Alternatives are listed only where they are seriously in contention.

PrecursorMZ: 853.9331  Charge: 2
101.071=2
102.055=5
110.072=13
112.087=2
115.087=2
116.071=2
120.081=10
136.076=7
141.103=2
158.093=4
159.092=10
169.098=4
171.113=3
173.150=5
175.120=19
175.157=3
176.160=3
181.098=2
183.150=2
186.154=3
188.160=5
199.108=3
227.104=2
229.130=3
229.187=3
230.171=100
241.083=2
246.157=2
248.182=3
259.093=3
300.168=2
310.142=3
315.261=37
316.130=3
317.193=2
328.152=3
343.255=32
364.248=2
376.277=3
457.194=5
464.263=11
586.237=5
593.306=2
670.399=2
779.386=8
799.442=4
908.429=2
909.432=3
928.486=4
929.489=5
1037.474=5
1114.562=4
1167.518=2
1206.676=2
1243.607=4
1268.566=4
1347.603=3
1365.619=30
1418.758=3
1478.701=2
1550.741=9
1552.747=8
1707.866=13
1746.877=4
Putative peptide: [TMT6plex]-LPTEEEWEFAAR
Probability: 99%
Alternative assignments: none
PTMs: a TMT 6/10/11-plex tag on the N-terminus
Precursor mass error: +0.1 ppm
Bonds covered: 9 of 11
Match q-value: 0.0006
Protein match: Inactive C-alpha-formylglycine-generating enzyme 2 (SUMF2, Q8NBJ7)
Protein positions: 163-174
Measured neutral mass: 1705.852 Da
Ion assignments: 175.12 -> y1+, 246.16 -> y2+, 317.19 -> y3+, 464.26 -> y4+, 593.31 -> y5+, 779.39 -> y6+, 908.43 -> y7+, 1037.47 -> y8+, 343.26 -> b1+, 670.40 -> b4+, 799.44 -> b5+, 928.49 -> b6+, 1114.56 -> b7+, 1243.61 -> b8+, 158.09 -> y1-NH3+, 229.13 -> y2-NH3+, 300.17 -> y3-NH3+, 315.26 -> a1+, 310.14 -> internal-PTE-H2O, 328.15 -> internal-PTE, 457.19 -> internal-PTEE, 586.24 -> internal-PTEEE, 102.06 -> immonium E, 112.09 -> immonium R-NH3, 120.08 -> immonium F, 159.09 -> immonium W, 230.17 -> intact tag

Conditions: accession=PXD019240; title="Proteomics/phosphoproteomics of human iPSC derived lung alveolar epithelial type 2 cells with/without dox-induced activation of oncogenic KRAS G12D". Source organism: Homo sapiens. The sample: strain: iPSC line with NKX2-1 GFP and SFTPC tdTomato reporters; material: iPSC-derived alveolar epithelial type 2 cells; genotype: doxycycline-inducible KRAS G12D in AAVS1; extract: whole proteome; tmt mix: doxycycline vs vehicle. Proteolysis: trypsin. Measured on Q Exactive HF-X. Note that fragments of known charge are reported as if singly charged.